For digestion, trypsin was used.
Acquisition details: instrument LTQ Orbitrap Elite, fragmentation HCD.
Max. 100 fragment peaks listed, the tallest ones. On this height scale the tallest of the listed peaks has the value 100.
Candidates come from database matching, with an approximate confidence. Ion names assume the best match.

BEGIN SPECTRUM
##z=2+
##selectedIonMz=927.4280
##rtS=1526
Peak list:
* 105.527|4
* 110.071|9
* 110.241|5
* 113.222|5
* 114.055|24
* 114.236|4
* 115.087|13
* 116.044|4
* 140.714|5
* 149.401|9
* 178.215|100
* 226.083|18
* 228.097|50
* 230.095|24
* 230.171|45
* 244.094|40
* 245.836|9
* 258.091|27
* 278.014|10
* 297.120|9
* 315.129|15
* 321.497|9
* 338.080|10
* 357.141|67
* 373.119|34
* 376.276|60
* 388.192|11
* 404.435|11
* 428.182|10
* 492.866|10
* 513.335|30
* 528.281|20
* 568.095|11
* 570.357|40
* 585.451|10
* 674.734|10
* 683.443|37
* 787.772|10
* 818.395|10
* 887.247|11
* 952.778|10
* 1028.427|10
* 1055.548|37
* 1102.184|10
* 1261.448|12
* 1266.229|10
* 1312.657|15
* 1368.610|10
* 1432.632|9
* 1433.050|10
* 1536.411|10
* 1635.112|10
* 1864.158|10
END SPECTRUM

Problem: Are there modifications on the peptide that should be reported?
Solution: Yes: acetylation on the N-terminus, carbamidomethylation on C7, carbamidomethylation on C9 and a TMT 6/10/11-plex tag on K14.

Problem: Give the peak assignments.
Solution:
y1+ 376.28
y2+ 513.34
y3+ 570.36
y4+ 683.44
y7+ 1055.55
y7++ 528.28
y9+ 1312.66
b1+ 114.06
b2+ 228.10
b3+ 357.14
b4+ 428.18
internal NEA-H2O 297.12
internal NEA 315.13
internal PC[Carbamidomethyl]D 373.12
H immonium 110.07
intact tag 230.17

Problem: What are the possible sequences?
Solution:
#1 [Acetyl]-ANEANPC[Carbamidomethyl]PC[Carbamidomethyl]DIGHK[TMT6plex] [99%]

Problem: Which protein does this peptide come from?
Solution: Carboxymethylenebutenolidase homolog (Cmbl, Q8R1G2), residues 2 to 15.